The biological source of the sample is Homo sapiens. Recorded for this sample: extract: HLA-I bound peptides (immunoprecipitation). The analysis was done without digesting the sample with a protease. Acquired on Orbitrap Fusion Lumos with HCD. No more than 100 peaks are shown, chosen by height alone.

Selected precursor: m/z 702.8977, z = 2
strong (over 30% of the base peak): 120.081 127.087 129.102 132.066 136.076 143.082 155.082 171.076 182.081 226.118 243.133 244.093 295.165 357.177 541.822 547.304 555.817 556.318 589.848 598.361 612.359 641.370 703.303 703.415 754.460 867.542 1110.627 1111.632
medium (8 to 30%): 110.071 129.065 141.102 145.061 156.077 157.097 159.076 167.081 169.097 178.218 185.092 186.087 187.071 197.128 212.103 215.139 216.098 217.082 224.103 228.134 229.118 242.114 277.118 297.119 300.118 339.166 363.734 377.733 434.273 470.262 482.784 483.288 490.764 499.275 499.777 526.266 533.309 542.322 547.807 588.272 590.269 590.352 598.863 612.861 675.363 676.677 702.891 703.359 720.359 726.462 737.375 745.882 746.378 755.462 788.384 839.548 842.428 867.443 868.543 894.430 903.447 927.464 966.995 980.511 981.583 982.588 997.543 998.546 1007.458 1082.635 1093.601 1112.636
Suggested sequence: RQKVEILNELY
Certainty: high, 99%
Not ruled out: none found
Elemental formula: C63H105N17O19; Bond coverage: 6 of 10; Protein match: Transport and Golgi organization protein 1 homolog (MIA3, Q5JRA6); Position in protein: 1517-1527; Residues whose order the peaks leave open: R1-E5
Fragment matches: 136.08 -> imm. Y; 182.08 -> y1; 295.17 -> y2; 339.17 -> int(LNE-H2O); 357.18 -> int(LNE); 377.73 -> b6^2+; 434.27 -> b7^2+; 470.26 -> int(EILN); 482.78 -> b8-NH3^2+; 483.29 -> b8-NH3^2+ isotope; 547.30 -> b9-NH3^2+; 547.81 -> b9-NH3^2+ isotope; 555.82 -> b9^2+; 556.32 -> b9^2+ isotope; 612.36 -> b10^2+; 612.86 -> b10^2+ isotope; 641.37 -> b5; 702.89 -> p^2+; 726.46 -> a6; 754.46 -> b6; 755.46 -> b6 isotope; 839.55 -> a7; 867.54 -> b7; 868.54 -> b7 isotope; 981.58 -> b8; 982.59 -> b8 isotope; 1082.64 -> a9; 1093.60 -> b9-NH3; 1110.63 -> b9; 1111.63 -> b9 isotope; 1112.64 -> b9 2nd isotope